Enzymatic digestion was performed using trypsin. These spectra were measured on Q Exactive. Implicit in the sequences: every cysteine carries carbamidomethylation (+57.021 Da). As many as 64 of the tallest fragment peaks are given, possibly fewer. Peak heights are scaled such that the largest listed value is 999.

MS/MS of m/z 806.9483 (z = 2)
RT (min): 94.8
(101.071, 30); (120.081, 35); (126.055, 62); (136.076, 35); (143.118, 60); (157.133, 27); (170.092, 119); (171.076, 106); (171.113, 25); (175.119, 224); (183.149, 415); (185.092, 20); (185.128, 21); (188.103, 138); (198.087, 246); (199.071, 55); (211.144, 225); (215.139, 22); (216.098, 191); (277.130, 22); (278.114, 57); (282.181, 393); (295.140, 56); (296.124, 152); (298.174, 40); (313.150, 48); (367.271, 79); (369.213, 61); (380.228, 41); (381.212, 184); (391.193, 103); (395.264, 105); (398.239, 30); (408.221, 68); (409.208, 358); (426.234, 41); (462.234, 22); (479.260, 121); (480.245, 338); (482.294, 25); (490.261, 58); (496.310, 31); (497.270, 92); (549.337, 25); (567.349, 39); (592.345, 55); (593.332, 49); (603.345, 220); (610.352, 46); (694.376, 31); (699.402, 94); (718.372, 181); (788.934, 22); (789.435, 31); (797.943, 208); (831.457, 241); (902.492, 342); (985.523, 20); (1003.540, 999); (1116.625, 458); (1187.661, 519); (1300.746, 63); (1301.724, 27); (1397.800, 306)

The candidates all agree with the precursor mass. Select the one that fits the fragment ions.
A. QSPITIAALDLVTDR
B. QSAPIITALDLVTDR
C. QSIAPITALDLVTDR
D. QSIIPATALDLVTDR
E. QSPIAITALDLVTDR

Option E.

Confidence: confident
Fragment assignments: 101.07 -> a_1, 157.13 -> internal IA-CO, 175.12 -> y_1, 183.15 -> internal PI-CO, 185.09 -> internal SP, 185.13 -> internal IA, 188.10 -> a_2, 198.09 -> b_2-H2O, 199.07 -> b_2-NH3, 211.14 -> internal PI, 215.14 -> internal IT, 216.10 -> b_2, 282.18 -> internal PIA, 295.14 -> b_3-H2O, 296.12 -> b_3-NH3, 298.17 -> internal SPI, 313.15 -> b_3, 369.21 -> internal SPIA, 391.19 -> y_3, 395.26 -> internal PIAI, 398.24 -> a_4, 408.22 -> b_4-H2O, 409.21 -> b_4-NH3, 426.23 -> b_4, 479.26 -> b_5-H2O, 480.25 -> b_5-NH3, 490.26 -> y_4, 496.31 -> internal PIAIT, 497.27 -> b_5, 567.35 -> internal PIAITA, 592.35 -> b_6-H2O, 593.33 -> b_6-NH3, 603.35 -> y_5, 610.35 -> b_6, 694.38 -> b_7-NH3, 699.40 -> y_13 2+, 718.37 -> y_6, 797.94 -> p-H2O 2+, 831.46 -> y_7, 902.49 -> y_8, 985.52 -> y_9-H2O, 1003.54 -> y_9, 1116.63 -> y_10, 1187.66 -> y_11, 1300.75 -> y_12, 1397.80 -> y_13